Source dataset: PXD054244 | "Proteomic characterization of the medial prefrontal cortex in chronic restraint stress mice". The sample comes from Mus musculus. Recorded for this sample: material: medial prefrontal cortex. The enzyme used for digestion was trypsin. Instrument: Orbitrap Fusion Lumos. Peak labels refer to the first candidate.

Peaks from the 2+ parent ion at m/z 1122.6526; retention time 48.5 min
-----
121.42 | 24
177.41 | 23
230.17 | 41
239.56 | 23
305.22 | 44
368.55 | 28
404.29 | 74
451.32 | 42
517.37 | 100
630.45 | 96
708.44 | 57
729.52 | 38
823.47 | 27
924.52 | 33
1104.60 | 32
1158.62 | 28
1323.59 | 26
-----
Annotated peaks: 451.32 -> y1 +K[TMTpro], 708.44 -> y3 +WA, 823.47 -> y4 +D, 924.52 -> y5 +T, 1158.62 -> y7 +PH, 404.29 -> b1 +[TMTpro]-V, 517.37 -> b2 +L, 630.45 -> b3 +L, 729.52 -> b4 +V, 305.22 -> cleaved tag
Suggested sequence: [TMTpro]-VLLVIDEPHTDWAK[TMTpro] (prob. 99%)
Monoisotopic mass: 2243.2811 Da
Precursor error: +4.3 ppm
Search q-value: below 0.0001
Protein's organism: Mus musculus
Precursor neutral mass: 2243.291 Da
Residues whose order the peaks leave open: I5-E7, P8-H9, W12-A13